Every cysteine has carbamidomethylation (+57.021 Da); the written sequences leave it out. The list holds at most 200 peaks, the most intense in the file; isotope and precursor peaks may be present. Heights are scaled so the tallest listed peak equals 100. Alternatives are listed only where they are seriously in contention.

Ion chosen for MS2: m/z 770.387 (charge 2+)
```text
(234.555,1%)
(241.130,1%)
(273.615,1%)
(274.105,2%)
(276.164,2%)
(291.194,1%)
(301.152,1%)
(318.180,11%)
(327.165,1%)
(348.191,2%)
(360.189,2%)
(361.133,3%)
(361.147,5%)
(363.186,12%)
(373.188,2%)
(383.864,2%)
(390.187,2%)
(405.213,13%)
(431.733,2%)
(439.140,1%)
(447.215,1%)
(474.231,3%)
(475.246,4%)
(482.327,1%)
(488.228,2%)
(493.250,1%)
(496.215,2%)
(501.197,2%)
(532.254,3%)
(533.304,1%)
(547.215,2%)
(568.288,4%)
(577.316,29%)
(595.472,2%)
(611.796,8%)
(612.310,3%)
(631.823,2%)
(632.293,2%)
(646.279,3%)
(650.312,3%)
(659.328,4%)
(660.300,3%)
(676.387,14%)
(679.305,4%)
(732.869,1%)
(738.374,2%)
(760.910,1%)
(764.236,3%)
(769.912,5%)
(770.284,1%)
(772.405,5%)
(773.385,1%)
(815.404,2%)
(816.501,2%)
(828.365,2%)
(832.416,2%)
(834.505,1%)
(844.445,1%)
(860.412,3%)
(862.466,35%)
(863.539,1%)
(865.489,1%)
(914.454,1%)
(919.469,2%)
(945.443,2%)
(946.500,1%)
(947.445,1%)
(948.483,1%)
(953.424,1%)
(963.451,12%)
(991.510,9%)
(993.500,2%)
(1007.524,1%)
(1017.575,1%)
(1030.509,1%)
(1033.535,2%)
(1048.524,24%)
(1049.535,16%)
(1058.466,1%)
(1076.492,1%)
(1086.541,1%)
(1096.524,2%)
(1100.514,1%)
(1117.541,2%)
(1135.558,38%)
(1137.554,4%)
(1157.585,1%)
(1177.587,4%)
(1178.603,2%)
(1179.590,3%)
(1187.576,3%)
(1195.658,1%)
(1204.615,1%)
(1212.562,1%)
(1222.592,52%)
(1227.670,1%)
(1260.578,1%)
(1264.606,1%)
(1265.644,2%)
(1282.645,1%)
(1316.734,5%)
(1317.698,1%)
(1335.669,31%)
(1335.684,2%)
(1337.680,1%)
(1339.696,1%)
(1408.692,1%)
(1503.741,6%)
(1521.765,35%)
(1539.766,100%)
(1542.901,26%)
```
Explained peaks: precursor = 1539.766 | y10 = 1222.592 | y9 = 1135.558 | y6 = 862.466 | y4 = 577.316 | y8 = 1048.524 | y8 isotope = 1049.535 | y5 = 676.387 | b4 = 405.213 | y3 = 363.186 | b9 = 963.451 | b3 = 318.180 | y7 = 991.510 | y10 2+ = 611.796 | b10 = 1177.587 | y11-H2O 2+ = 659.328 | y9 2+ = 568.288 | internal SSGE = 361.133 | b5-H2O = 474.231 | b7-H2O = 660.300 | y9-H2O = 1117.541 | y6 2+ = 431.733 | b9-H2O = 945.443 | internal SGE = 274.105 | internal FLS = 348.191 | y11 = 1335.684 | y8-H2O = 1030.509 | y12-H2O 2+ = 732.869 | y6-H2O = 844.445 | b11 = 1264.606
Top candidate: GFLSSGEWVK[+86.0368]SEK
Confidence: 0.90
Runners-up: none
PTMs: hydroxyisobutyrylation on K10; Elemental formula: C70H106N16O23; Theoretical neutral mass: 1538.7617 Da; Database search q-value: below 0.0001; Organism: Mus musculus; Order not fixed by the main ion series: G1-F2, E12-K13

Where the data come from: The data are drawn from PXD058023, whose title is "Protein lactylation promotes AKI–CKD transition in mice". The sample is from Mus musculus. Recorded for this sample: material: kidney. Digested with trypsin. Data were collected on timsTOF Pro. Peaks come from MaxQuant's processed lists, in which most multiply charged fragments are given as 1+.